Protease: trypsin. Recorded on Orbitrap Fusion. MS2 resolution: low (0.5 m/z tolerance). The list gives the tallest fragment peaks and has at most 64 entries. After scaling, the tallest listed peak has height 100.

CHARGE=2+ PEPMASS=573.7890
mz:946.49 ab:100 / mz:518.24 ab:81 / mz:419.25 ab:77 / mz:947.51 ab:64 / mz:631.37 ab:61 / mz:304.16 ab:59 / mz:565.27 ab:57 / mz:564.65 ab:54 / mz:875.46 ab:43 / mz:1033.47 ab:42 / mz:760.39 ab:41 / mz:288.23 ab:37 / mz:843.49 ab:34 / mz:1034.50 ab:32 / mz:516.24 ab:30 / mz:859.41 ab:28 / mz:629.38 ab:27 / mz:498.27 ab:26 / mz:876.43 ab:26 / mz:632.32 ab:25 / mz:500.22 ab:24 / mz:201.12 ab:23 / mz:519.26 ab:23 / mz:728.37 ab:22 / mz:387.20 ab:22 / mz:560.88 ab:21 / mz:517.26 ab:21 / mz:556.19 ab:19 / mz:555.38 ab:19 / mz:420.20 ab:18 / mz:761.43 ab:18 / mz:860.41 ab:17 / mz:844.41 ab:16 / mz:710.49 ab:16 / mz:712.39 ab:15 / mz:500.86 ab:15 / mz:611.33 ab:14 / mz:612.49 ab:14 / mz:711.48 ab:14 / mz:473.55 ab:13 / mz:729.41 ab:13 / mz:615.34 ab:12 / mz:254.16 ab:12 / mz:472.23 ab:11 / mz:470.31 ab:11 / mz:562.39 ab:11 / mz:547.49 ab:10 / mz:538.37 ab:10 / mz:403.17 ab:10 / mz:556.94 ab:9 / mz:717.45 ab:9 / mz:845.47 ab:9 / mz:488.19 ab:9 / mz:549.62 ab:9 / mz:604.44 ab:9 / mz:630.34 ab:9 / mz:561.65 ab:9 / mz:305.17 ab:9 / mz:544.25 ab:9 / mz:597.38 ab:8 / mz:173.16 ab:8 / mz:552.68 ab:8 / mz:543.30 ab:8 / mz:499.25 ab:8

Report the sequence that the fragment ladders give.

Precursor m/z = 573.7890, charge = 2+, neutral mass = 1145.563 Da.

y series, read from the C-terminus, beginning at water plus a proton (19.018):
y2 304.16: +285.14 = a gap (could be E + R, or V + W, in either order)
y3 419.25: +115.09 = D
y4 518.24: +98.99 = V
y5 631.37: +113.13 = L/I
y6 760.39: +129.02 = E
y7 875.46: +115.07 = D
y8 946.49: +71.03 = A
y9 1033.47: +86.98 = S
Subtracting the last y ion from MH+: 113.10 = L/I

b ions, from the N-terminus, starting at a proton (1.007):
b2 201.12: +200.11 = a gap (could be A + E, or C + P, or L/I + S, or T + V, in either order)
b ion 387.20: +186.08 = a gap (could be W, or A + D, or E + G, or S + V, in either order)
b ion 516.24: +129.04 = E
b ion 629.38: +113.14 = L/I
b ion 728.37: +98.99 = V
b ion 843.49: +115.12 = D
The last b ion falls 285.07 short of MH+ minus water, which corresponds to a gap (could be E + R, or V + W, in either order)

These steps get as far as LSADELVD{285.14}, leaving the gaps open. I and L are not distinguished.

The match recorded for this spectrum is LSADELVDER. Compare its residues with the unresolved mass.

Gap 285.14 -> ER (285.144)
Peptide mass: 1145.556 Da (calculated).

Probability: 99%
Peak assignments:
- 173.16: a2
- 201.12: b2
- 254.16: b3-18
- 304.16: y2
- 387.20: b4
- 419.25: y3
- 420.20: y3 13C
- 498.27: b5-18
- 500.22: y4-18
- 516.24: b5
- 518.24: y4
- 519.26: y4 13C
- 565.27: parent-18^2
- 611.33: b6-18
- 629.38: b6
- 630.34: b6 13C
- 631.37: y5
- 632.32: y5 13C
- 728.37: b7
- 729.41: b7 13C
- 760.39: y6
- 761.43: y6 13C
- 843.49: b8
- 844.41: b8 13C
- 875.46: y7
- 876.43: y7 13C
- 946.49: y8
- 947.51: y8 13C
- 1033.47: y9
- 1034.50: y9 13C